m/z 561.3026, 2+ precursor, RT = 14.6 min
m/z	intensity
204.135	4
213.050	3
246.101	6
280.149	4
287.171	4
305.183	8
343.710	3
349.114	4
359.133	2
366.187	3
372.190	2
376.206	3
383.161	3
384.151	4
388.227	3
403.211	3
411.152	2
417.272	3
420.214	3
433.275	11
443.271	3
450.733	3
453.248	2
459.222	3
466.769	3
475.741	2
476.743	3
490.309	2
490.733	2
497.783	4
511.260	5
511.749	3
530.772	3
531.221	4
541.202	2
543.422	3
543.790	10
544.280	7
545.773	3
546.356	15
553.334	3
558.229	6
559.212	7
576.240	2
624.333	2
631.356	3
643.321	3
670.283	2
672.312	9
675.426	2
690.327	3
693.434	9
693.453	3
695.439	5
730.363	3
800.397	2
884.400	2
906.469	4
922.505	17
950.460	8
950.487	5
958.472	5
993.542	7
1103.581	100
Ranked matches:
#1 QADNFIKTGK	almost certain, 99%
PTMs: none; Elemental formula: C49H80N14O16; Calculated mass: 1120.5877 Da; Share of listed intensity explained: 30%; Cleavages seen: 7 of 9; Protein match: RbsB-2, ribose ABC transporter, periplasmic D-ribose-binding protein (rbsB-2, Q578Y0); Location: 275-284; Taxon: Brucella abortus; Precursor neutral mass: 1120.591 Da
Explained peaks:
204.135	4	y2+
213.050	3	?
246.101	6	?
280.149	4	?
287.171	4	y3-H2O+
305.183	8	y3+
343.710	3	?
349.114	4	?
359.133	2	?
366.187	3	?
372.190	2	?
376.206	3	?
383.161	3	?
384.151	4	?
388.227	3	?
403.211	3	?
411.152	2	?
417.272	3	?
420.214	3	?
433.275	11	y4+
443.271	3	?
450.733	3	b8-H2O++
453.248	2	y8-NH3++
459.222	3	?
466.769	3	?
475.741	2	?
476.743	3	?
490.309	2	?
490.733	2	?
497.783	4	?
511.260	5	?
511.749	3	?
530.772	3	?
531.221	4	?
541.202	2	?
543.422	3	?
543.790	10	?
544.280	7	?
545.773	3	?
546.356	15	y5+
553.334	3	?
558.229	6	b5-H2O+
559.212	7	b5-NH3+
576.240	2	b5+
624.333	2	?
631.356	3	?
643.321	3	?
670.283	2	?
672.312	9	b6-NH3+
675.426	2	y6-H2O+
690.327	3	?
693.434	9	y6+
693.453	3	?
695.439	5	?
730.363	3	?
800.397	2	b7-NH3+
884.400	2	?
906.469	4	?
922.505	17	y8+
950.460	8	?
950.487	5	?
958.472	5	b9-NH3+
993.542	7	y9+
1103.581	100	?

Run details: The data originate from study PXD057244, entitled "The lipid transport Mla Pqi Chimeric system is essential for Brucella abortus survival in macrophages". The sample derives from Brucella abortus. The sample: material: cell lysate; extract: Strep-tag affinity pull-down of MpcA (MagStrep XT beads). Peptides were produced with trypsin as the protease. The experiment used timsTOF Pro as its mass spectrometer.